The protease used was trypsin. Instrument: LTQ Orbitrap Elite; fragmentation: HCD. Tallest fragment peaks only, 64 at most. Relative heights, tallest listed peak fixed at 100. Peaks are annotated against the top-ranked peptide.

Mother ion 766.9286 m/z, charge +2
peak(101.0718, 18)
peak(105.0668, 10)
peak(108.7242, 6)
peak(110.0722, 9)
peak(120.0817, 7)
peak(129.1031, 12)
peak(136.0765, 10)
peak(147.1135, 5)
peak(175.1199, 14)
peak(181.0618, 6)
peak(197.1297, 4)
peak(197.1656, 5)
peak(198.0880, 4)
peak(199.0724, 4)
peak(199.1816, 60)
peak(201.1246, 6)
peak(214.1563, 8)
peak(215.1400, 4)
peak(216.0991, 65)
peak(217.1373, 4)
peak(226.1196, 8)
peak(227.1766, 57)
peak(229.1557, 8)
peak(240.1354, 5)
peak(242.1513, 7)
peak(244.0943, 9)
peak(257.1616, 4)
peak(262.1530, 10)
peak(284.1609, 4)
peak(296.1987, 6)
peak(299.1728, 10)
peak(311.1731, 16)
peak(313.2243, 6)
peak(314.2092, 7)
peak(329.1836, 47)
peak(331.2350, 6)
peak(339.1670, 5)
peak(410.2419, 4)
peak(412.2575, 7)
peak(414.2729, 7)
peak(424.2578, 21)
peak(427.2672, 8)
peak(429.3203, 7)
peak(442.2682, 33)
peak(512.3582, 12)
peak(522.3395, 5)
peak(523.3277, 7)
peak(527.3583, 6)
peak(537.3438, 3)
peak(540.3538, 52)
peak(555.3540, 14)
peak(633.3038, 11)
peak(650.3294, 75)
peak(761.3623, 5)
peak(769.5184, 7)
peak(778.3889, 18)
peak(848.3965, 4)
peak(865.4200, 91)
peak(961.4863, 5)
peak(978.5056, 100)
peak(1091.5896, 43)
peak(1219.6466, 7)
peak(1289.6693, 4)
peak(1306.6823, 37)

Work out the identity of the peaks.
y1+ = 175.1199 | y2+ = 262.1530 | y5+ = 650.3294 | y6+ = 778.3889 | y7+ = 865.4200 | y8+ = 978.5056 | y9+ = 1091.5896 | y10+ = 1219.6466 | y11+ = 1306.6823 | b2+ = 227.1766 | b3+ = 314.2092 | b4+ = 442.2682 | b5+ = 555.3540 | y5-NH3+ = 633.3038 | y6-NH3+ = 761.3623 | y7-NH3+ = 848.3965 | y8-NH3+ = 961.4863 | b3-H2O+ = 296.1987 | b4-H2O+ = 424.2578 | b5-H2O+ = 537.3438 | a2+ = 199.1816 | a4+ = 414.2729 | a5+ = 527.3583 | int. SQ-H2O = 198.0880 | int. LS = 201.1246 | int. QI-CO = 214.1563 | int. SQ = 216.0991 | int. QP = 226.1196 | int. QI = 242.1513 | int. LSQ-H2O = 311.1731 | int. LSQ = 329.1836 | Imm-Q = 101.0718 | Imm-Y = 136.0765

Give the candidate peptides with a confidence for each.
ILSQIISQPQYSR
Confidence in the match: 0.99